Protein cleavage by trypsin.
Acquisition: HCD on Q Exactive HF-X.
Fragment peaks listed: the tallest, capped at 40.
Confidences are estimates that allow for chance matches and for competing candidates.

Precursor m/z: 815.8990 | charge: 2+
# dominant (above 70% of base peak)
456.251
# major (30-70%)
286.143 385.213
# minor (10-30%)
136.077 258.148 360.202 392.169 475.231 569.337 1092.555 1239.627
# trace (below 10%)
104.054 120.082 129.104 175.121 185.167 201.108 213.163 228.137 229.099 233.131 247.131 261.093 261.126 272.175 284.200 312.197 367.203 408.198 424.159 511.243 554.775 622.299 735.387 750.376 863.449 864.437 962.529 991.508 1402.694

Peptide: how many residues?
The peptide is 13 residues long.

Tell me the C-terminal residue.
R = arginine.

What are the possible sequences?
MPYFTQQLFN[Deamidated]GQR
Estimated confidence: very strong
Competing matches: none

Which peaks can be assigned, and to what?
104.054 is imm M, 120.082 is imm F, 136.077 is imm Y, 175.121 is y_1, 201.108 is a_2, 360.202 is y_3, 392.169 is b_3, 408.198 is PYF internal, 475.231 is y_4, 622.299 is y_5, 735.387 is y_6, 750.376 is y_12^2, 863.449 is y_7, 991.508 is y_8, 1092.555 is y_9, 1239.627 is y_10, 1402.694 is y_11